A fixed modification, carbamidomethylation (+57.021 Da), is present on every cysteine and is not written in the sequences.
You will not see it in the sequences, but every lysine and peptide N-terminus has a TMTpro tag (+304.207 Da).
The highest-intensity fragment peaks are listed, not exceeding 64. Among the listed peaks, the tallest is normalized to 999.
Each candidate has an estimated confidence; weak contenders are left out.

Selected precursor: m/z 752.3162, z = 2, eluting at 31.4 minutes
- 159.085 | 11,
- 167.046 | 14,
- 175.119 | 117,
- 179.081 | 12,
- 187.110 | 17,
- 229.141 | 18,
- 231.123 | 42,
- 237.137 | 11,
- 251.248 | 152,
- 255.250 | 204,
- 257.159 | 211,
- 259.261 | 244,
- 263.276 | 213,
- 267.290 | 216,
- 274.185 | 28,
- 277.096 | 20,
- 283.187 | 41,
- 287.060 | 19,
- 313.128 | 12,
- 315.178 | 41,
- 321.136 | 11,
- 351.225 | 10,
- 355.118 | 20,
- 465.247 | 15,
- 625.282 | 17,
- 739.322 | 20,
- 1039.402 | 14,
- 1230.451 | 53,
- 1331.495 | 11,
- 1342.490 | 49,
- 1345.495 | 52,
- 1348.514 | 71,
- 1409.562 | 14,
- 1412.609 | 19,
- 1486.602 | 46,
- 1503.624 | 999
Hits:
1. CCNSCEDVR - 99%
Modifications: only the fixed ones | Precursor error: -3.9 ppm | Backbone bonds with an ion: 5 of 8 | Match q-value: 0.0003 | Protein: Endoplasmic reticulum-Golgi intermediate compartment protein (Ergic3, G3HAQ9) | Protein positions: 155-163 | Observed mass: 1502.618 Da
Interpreted peaks:
257.159  y2-NH3
175.119  y1
1230.451  b7
274.185  y2
739.322  b3
625.282  b2
465.247  b1
1039.402  y8

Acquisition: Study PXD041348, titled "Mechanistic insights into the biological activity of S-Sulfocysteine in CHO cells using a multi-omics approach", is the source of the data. Sample from Cricetulus griseus. Recorded for this sample: run type: fraction series; strain: CHO-K1 GS; material: cells; extract: tryptic peptides, high pH reversed-phase fraction; fraction: fraction 1. Proteolysis: trypsin. The instrument was timsTOF Pro.